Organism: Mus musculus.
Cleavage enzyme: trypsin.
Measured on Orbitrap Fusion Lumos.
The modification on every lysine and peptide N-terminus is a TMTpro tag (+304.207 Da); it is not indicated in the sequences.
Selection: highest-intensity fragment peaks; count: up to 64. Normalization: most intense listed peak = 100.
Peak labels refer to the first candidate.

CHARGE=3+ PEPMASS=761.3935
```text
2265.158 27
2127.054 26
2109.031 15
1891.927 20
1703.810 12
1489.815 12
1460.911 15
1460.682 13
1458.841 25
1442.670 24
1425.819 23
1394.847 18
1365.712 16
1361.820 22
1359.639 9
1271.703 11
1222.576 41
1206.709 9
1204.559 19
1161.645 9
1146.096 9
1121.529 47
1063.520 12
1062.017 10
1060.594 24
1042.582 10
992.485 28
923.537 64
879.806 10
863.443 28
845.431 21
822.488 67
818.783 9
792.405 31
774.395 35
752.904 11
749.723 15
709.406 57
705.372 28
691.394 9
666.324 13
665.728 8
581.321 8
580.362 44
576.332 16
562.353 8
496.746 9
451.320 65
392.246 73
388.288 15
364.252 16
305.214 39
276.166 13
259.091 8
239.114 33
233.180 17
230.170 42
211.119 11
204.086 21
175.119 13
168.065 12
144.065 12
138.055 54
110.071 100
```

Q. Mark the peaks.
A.
* 451.320 = y1 +K
* 580.362 = y2 +E
* 709.406 = y3 +E
* 822.488 = y4 +L
* 923.537 = y5 +T
* 1060.594 = y6 +H
* 1161.645 = y7 +T
* 581.321 = y7 2+
* 392.246 = b1 +S
* 576.332 = b3 +PS
* 705.372 = b4 +E
* 792.405 = b5 +S
* 863.443 = b6 +A
* 992.485 = b7 +E
* 1121.529 = b8 +E
* 1222.576 = b9 +T
* 1359.639 = b10 +H
* 1460.682 = b11 +T
* 562.353 = y2-H2O
* 691.394 = y3-H2O
* 1042.582 = y6-H2O
* 774.395 = b5-H2O
* 845.431 = b6-H2O
* 1204.559 = b9-H2O
* 1442.670 = b11-H2O
* 364.252 = a1
* 211.119 = TH-CO internal
* 239.114 = TH internal
* 259.091 = EE internal
* 110.071 = immonium H
* 305.214 = intact tag

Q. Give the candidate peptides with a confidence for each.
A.
  SPSESAEETHTLEEK (confidence 99%)

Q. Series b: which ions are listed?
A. b1, b3, b4, b5, b6, b7, b8, b9, b10 and b11.

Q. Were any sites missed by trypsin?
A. Count: 0.

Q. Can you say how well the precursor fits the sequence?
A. Error +0.7 ppm vs. calculated m/z 761.3930.

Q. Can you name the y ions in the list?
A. y1, y2, y3, y4, y5, y6 and y7.